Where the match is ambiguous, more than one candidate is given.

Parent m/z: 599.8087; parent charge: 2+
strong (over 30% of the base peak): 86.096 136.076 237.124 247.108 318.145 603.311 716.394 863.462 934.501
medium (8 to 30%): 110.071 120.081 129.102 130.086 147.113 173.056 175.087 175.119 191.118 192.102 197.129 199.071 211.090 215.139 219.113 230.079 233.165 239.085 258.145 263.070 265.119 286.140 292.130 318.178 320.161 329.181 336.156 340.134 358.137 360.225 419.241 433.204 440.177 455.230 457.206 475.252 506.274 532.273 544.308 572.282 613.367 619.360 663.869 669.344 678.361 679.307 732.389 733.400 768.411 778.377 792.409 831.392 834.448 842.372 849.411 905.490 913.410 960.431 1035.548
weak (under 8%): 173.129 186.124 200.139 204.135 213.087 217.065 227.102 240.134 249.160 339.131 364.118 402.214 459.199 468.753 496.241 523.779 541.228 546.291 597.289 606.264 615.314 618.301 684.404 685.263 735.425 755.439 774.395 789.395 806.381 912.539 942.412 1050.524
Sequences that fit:
  YTAFIGADNVK, probability 99%
Modifications: none
Molecular formula: C55H83N13O17
Precursor error: -0.1 ppm
Intensity explained: 43%
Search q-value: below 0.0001
Precursor neutral mass: 1197.603 Da
Residues the ladder does not order: N9-V10
Explained peaks:
mz,ion
136.076,immonium Y
603.311,y6
934.501,y9
716.394,y7
247.108,b2-H2O
86.096,immonium L/I
318.145,b3-H2O
237.124,a2
863.462,y8
147.113,y1
129.102,y1-H2O
265.119,b2
120.081,immonium F
130.086,y1-NH3
336.156,b3
475.252,y4
320.161,TAF internal
358.137,GADN internal
360.225,y3
1035.548,y10
546.291,y5

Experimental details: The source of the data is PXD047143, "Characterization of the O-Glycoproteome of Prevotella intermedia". The specimen is from Prevotella intermedia ATCC 25611 = DSM 20706. Recorded for this sample: strain: ATCC 25611. Protease: trypsin. The instrument in this experiment was Orbitrap Fusion Lumos.